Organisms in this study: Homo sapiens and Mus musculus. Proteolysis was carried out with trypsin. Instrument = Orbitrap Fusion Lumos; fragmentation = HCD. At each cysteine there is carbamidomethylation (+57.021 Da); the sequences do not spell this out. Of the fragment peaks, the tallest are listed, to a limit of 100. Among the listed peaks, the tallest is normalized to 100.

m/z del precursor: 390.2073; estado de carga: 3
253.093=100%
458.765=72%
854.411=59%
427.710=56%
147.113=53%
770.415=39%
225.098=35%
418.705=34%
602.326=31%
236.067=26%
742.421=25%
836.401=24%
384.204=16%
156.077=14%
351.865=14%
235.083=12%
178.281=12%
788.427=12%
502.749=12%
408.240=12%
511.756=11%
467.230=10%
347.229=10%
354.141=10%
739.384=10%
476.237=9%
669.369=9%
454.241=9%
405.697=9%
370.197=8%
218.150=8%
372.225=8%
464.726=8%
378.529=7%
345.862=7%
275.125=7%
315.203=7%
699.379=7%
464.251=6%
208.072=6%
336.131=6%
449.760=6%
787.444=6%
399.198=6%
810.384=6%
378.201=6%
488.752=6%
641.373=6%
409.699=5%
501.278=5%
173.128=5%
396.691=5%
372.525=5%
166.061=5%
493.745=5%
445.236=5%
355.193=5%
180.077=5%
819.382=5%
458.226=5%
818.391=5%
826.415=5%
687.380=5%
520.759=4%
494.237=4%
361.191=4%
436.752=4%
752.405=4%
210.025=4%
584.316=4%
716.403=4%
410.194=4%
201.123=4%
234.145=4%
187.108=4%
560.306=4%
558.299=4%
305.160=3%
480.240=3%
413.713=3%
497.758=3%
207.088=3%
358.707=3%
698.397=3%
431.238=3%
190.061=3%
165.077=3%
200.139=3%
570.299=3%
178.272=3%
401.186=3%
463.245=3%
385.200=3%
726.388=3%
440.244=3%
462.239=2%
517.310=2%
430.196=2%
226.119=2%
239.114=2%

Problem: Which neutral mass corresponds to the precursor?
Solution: Result 1167.600 Da; calc: (m/z − 1.00728) × 3.

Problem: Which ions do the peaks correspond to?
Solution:
y1 +K	147.11
y2 +A	218.15
y3 +P	315.20
y4 +G	372.23
y6 +ST	560.31
y7 +R	716.40
y7^2+	358.71
y8^2+ +V	408.24
y9^2+ +T	458.77
y10^3+ +H	351.87
b2 +DH	253.09
b3 +T	354.14
b5^2+ +VR	305.16
b7^2+ +ST	399.20
b8 +G	854.41
b8^2+	427.71
b9^2+ +P	476.24
b10^2+ +A	511.76
y2-18	200.14
y2-17	201.12
y7-18	698.40
y7-17	699.38
y9-18^2+	449.76
b2-18	235.08
b3-18	336.13
b8-18	836.40
b8-18^2+	418.71
b9-18^2+	467.23
b10-18^2+	502.75
a2	225.10
a8	826.42
parent-18^3+	384.20
GPA internal	226.12
HT internal	239.11

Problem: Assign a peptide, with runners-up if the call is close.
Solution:
* DHTVRSTGPAK (0.99)